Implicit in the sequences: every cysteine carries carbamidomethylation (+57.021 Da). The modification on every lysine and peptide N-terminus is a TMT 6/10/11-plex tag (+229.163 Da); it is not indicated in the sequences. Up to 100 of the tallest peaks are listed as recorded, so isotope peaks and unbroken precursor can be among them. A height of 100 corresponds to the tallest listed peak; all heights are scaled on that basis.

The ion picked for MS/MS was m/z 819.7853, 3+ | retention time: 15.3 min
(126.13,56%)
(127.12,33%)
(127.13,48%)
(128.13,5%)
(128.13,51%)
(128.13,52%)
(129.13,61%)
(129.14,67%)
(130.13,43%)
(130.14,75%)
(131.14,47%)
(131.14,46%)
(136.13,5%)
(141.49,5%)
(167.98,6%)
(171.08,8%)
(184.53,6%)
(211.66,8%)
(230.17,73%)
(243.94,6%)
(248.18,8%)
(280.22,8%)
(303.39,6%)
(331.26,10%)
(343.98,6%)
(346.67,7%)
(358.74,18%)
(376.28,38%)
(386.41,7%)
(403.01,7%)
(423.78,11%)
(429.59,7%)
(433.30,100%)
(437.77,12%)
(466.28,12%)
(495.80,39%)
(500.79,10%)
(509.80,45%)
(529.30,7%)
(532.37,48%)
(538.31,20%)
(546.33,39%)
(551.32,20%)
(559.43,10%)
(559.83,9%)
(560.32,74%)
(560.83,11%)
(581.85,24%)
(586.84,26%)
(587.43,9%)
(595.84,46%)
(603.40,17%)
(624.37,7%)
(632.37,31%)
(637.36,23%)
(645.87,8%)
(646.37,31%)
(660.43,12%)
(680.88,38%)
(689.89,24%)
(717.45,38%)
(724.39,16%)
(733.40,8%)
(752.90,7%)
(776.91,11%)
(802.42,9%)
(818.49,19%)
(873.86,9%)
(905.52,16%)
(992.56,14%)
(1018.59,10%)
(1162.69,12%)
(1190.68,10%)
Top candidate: KEGTGSTATSSSSTGGAVGK
Reliability: secure
PTMs: only the fixed ones
Calculated mass: 2456.3327 Da
Precursor mass error: +0.6 ppm
Cleavages seen: 17 of 19
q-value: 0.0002
Neutral mass: 2456.334 Da
Order not shown by the fragments: G3-T4, S13-T14
Explained peaks: 126.13 reporter ion, 127.12 reporter ion, 127.13 reporter ion, 128.13 reporter ion, 128.13 reporter ion, 128.13 reporter ion, 129.13 reporter ion, 129.14 reporter ion, 130.13 reporter ion, 130.14 reporter ion, 131.14 reporter ion, 131.14 reporter ion, 230.17 intact tag, 358.74 b2^2, 376.28 y1, 433.30 y2, 437.77 b4^2, 466.28 b5^2, 500.79 b6-H2O^2, 509.80 b6^2, 532.37 y3, 551.32 b7-H2O^2, 559.43 a1, 560.32 b7^2, 560.83 b7^2 13C, 586.84 b8-H2O^2, 587.43 b1, 595.84 b8^2, 603.40 y4, 637.36 b9-H2O^2, 646.37 b9^2, 660.43 y5, 680.88 b10-H2O^2, 689.89 b10^2, 717.45 y6, 724.39 b11-H2O^2, 733.40 b11^2, 776.91 b12^2, 905.52 y8, 992.56 y9, 1018.59 b6, 1162.69 a8, 1190.68 b8

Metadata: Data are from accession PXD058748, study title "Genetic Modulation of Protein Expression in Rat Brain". Organism(s): Rattus norvegicus. Sample details: material: whole brain. Proteolysis: trypsin. Precursors were fragmented using HCD; instrument: Orbitrap Fusion.